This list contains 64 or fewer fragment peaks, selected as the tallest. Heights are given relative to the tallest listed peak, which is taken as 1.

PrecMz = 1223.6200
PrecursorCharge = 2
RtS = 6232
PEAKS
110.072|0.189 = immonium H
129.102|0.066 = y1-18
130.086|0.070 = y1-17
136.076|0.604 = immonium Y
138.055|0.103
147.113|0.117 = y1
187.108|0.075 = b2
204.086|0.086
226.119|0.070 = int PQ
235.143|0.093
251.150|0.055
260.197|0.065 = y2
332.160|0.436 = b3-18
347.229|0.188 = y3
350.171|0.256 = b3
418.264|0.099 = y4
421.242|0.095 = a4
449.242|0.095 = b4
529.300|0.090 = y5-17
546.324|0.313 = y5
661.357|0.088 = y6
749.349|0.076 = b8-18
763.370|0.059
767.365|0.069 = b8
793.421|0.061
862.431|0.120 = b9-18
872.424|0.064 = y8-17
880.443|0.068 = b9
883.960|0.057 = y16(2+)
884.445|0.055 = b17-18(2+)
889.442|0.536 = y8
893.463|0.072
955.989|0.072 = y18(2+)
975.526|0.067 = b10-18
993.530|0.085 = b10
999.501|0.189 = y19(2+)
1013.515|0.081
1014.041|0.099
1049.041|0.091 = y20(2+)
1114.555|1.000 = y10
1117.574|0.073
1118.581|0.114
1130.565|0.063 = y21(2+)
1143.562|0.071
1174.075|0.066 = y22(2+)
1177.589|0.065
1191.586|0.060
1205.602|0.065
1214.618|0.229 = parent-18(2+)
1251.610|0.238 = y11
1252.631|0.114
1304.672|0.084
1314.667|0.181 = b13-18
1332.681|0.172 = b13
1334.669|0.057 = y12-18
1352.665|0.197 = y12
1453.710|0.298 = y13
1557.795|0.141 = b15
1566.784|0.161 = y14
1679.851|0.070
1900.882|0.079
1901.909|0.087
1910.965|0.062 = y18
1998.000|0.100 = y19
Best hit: VSYVSGSSLLTTHPQPMDQASLK
Estimated confidence: almost certain, 99%
Alternatives: none
PTMs: none; Theoretical neutral mass: 2445.2210 Da; Precursor mass error: +1.8 ppm; From protein: Integrator complex subunit 9 (INTS9, Q9NV88); Residues: 234-256; Protein's organism: Homo sapiens; Measured neutral mass: 2445.225 Da

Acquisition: The analysed material came from Homo sapiens. Sample details: material: cultured cells; method: SILAC triplex (light, medium, heavy), Q Exactive HCD DDA; mixed cell types: embryonic stem cells, embryonic stem cell-derived MSC, bone marrow-derived MSC; extract: nuclear protein fraction; fraction: 8. Digestion: trypsin. Fragmentation method: HCD.